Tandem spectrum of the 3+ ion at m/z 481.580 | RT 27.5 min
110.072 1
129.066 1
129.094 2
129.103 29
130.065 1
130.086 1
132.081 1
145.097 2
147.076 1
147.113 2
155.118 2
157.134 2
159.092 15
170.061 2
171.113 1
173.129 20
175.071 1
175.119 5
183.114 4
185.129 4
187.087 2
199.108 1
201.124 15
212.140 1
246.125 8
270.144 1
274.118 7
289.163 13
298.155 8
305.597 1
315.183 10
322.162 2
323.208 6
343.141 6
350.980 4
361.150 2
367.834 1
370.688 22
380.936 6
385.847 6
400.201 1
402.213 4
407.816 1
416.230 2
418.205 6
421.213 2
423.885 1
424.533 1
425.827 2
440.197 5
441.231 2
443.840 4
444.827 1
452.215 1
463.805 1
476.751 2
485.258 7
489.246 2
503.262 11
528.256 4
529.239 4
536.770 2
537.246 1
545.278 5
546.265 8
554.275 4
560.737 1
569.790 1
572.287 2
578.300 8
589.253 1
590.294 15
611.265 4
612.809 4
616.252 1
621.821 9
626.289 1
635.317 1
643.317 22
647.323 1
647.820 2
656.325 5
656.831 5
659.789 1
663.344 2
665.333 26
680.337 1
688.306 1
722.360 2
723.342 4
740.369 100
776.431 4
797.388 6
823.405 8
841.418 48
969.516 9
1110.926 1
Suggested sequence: ISSWKTPPQENR [90%]
Modified residues: none; Formula: C63H99N19O20; Calculated mass: 1441.7314 Da; Share of listed intensity explained: 73%; Bond coverage: 11 of 11; Protein: T-complex protein 10A homolog 1 (TCP10L, Q8TDR4); Position in protein: 175-186; Organism: Homo sapiens; Order not fixed by the main ion series: none
Ions assigned: y1 +R at 175.119 | y2 +N at 289.163 | y3 +E at 418.205 | y4 +Q at 546.265 | y5 +P at 643.317 | y5++ at 322.162 | y6 +P at 740.369 | y6++ at 370.688 | y7 +T at 841.418 | y7++ at 421.213 | y8 +K at 969.516 | y8++ at 485.258 | y9++ +W at 578.300 | y10++ +S at 621.821 | y11++ +S at 665.333 | b2 +IS at 201.124 | y4-H2O at 528.256 | y4-NH3 at 529.239 | y5-NH3 at 626.289 | y6-H2O at 722.360 | y6-NH3 at 723.342 | y7-H2O at 823.405 | y8-NH3++ at 476.751 | y9-NH3++ at 569.790 | y10-H2O++ at 612.809 | y11-H2O++ at 656.325 | b2-H2O at 183.114 | b3-H2O at 270.144 | a2 at 173.129 | int SS-CO at 147.076 | int TP-CO at 171.113 | int SS at 175.071 | int TP at 199.108 | int SW-CO at 246.125 | int SW at 274.118 | int WK at 315.183 | int SSW-H2O at 343.141 | int SSW at 361.150 | int SWK at 402.213 | int WKT at 416.230 | int PPQE at 452.215 | int SSWK at 489.246 | int SWKT at 503.262 | imm. W at 159.092 | y11-H2O++ iso1 at 656.831

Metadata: The sample comes from Homo sapiens. Protease used: trypsin. Fragmentation technique: HCD.